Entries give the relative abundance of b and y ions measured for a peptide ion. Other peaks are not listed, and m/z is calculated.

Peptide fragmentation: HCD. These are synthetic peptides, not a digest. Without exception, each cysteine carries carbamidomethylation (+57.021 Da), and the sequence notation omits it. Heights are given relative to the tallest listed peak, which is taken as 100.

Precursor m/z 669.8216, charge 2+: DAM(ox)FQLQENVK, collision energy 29
```
[147.113,58] "y1"
[187.071,17] "b2"
[246.181,17] "y2"
[334.107,100] "b3"
[360.224,25] "y3"
[481.175,17] "b4"
[489.267,33] "y4"
[576.790,25] "y9++"
[609.234,17] "b5"
[617.325,58] "y5"
[722.318,8] "b6"
[730.409,83] "y6"
[858.468,58] "y7"
[1005.536,92] "y8"
```

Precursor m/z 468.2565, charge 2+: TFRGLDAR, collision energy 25
```
[175.119,3] "y1"
[246.156,100] "y2"
[405.224,1] "b3"
[531.289,3] "y5"
[690.357,85] "b6"
[761.394,2] "b7"
```

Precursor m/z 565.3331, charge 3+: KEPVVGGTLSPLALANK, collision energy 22
```
[258.145,2] "b2"
[261.156,3] "y2"
[305.682,2] "b6++"
[332.193,7] "y3"
[334.192,1] "b7++"
[363.729,82] "y7++"
[384.716,12] "b8++"
[407.245,35] "y8++"
[441.258,11] "b9++"
[445.277,8] "y4"
[454.266,4] "b4"
[463.787,4] "y9++"
[484.774,43] "b10++"
[516.314,14] "y5"
[533.301,3] "b11++"
[553.334,16] "b5"
[571.332,1] "y12++"
[589.843,2] "b12++"
[610.356,2] "b6"
[625.361,5] "b13++"
[629.398,8] "y6"
[667.377,7] "b7"
[681.903,2] "b14++"
[718.927,3] "y15++"
[726.451,100] "y7"
[768.425,32] "b8"
[774.443,1] "b16++"
[813.483,57] "y8"
[881.509,22] "b9"
[926.567,8] "y9"
[968.541,23] "b10"
```